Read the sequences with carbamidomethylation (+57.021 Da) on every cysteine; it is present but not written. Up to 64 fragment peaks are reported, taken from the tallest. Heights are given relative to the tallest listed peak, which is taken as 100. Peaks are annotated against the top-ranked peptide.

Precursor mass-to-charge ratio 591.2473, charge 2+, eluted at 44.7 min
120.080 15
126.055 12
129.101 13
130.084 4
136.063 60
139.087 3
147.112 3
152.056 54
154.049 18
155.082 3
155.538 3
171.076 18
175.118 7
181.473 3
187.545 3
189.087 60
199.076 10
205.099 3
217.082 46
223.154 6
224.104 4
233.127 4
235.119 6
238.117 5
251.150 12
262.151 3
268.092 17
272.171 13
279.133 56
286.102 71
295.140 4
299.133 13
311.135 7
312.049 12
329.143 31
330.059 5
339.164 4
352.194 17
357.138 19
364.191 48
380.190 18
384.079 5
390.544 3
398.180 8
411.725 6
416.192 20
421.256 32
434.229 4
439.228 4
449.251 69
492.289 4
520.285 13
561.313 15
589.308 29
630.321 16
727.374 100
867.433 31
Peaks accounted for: 279.133 = y2, 416.192 = y3, 630.321 = y5, 727.374 = y6, 364.191 = y6++, 217.082 = b2, 384.079 = b3, 398.180 = y3-H2O, 867.433 = y8-H3PO4, 286.102 = b3-H3PO4, 357.138 = b4-H3PO4, 189.087 = a2, 223.154 = LH-CO internal, 235.119 = HP internal, 251.150 = LH internal, 352.194 = TLH internal, 449.251 = PTLH internal
ID: SES[+79.9663]APTLHPY, 0.99
Formula: C49H73N12O20P
Theoretical neutral mass: 1180.4802 Da
Error: -0.1 ppm
Share of listed intensity explained: 55%
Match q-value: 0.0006
Source protein: RelA-associated inhibitor (PPP1R13L, Q8WUF5)
Residues: 100-109
Taxon: Homo sapiens
Specificity: one end was not made by the enzyme

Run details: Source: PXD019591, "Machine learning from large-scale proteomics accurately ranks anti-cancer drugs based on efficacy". Organism: Homo sapiens. Recorded for this sample: material: cancer cell line. Protein cleavage by trypsin. Acquisition instrument: Q Exactive Plus.